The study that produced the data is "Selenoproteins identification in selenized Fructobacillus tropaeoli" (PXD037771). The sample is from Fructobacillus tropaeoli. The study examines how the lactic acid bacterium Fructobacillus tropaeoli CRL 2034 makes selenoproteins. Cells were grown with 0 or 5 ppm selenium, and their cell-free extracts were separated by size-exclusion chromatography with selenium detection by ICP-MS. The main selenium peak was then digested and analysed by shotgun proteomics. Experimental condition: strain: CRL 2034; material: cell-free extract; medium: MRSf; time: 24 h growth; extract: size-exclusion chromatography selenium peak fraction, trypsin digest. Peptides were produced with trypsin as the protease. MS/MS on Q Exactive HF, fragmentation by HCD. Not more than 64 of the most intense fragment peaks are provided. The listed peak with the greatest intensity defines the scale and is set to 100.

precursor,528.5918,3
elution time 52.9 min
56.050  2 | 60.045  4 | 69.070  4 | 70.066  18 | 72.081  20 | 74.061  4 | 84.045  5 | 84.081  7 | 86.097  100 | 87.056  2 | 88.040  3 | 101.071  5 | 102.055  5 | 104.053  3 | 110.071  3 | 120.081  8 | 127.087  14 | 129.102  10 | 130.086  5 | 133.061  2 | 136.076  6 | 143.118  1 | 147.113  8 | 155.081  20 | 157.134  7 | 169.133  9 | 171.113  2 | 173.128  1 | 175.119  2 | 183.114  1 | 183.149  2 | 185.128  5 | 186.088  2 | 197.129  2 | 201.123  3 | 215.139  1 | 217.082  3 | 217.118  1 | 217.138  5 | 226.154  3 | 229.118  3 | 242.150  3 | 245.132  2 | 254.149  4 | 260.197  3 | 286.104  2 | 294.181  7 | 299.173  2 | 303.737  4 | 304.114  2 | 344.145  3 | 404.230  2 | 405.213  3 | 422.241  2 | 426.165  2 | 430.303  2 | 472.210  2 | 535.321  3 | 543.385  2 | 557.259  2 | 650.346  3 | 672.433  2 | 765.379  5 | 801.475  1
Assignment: LMSESSAIDDLQFK (prob. 0.99)
Mods: none | Bond coverage: 7 of 13 | Precursor neutral mass: 1582.754 Da
Peaks accounted for: 60.045 is imm(S); 74.061 is y(1)++; 84.045 is imm(E-H2O); 84.081 is imm(K-NH3); 86.097 is imm(L/I); 88.040 is imm(D); 101.071 is imm(Q); 102.055 is imm(E); 104.053 is imm(M); 120.081 is imm(F); 129.102 is y(1)-H2O+; 130.086 is y(1)-NH3+; 147.113 is y(1)+; 157.134 is AI-CO internal; 185.128 is AI internal; 201.123 is ID-CO internal; 217.082 is SE internal; 217.138 is a(2)+; 229.118 is ID internal; 242.150 is LQ internal; 245.132 is b(2)+; 286.104 is SES-H2O internal; 294.181 is y(2)+; 304.114 is SES internal; 344.145 is IDD internal; 404.230 is y(3)-H2O+; 405.213 is y(3)-NH3+; 422.241 is y(3)+; 535.321 is y(4)+; 650.346 is y(5)+; 765.379 is y(6)+
Further peaks fit a co-eluting peptide: GPVEELGLLK, 2+, precursor 527.81. Ions: 155.081 is b(2)+; 254.149 is b(3)+; 260.197 is y(2)+; 430.303 is y(4)+; 543.385 is y(5)+; 672.433 is y(6)+; 801.475 is y(7)+